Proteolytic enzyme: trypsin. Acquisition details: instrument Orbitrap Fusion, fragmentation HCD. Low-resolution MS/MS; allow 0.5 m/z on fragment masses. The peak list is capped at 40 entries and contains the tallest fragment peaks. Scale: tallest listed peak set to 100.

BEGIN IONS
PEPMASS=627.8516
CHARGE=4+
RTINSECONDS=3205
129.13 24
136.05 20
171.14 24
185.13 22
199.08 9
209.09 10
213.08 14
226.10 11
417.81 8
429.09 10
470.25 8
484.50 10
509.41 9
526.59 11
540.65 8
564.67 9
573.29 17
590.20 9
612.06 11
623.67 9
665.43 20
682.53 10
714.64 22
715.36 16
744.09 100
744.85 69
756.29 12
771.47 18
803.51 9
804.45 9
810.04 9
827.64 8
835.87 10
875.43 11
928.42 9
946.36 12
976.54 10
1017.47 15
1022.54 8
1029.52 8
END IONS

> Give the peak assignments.
m/z 875.43: y7
m/z 946.36: y8
m/z 1017.47: y9
m/z 509.41: y9++
m/z 573.29: y10++
m/z 665.43: y12++
m/z 714.64: y13++
m/z 771.47: y14++
m/z 976.54: y18++
m/z 756.29: y21+++
m/z 429.09: b4
m/z 484.50: b9++
m/z 540.65: b10++
m/z 590.20: b11++
m/z 417.81: b12+++
m/z 682.53: b13++
m/z 226.10: b2-NH3
m/z 928.42: y8-H2O or y17++
m/z 623.67: parent-H2O++++

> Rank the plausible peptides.
NKGEKPEALIVALQAANEDLRTK, firm, 99%

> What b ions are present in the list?
b4, b9, b10, b11, b12 and b13.

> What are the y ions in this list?
y7, y8, y9, y10, y12, y13, y14, y18 and y21.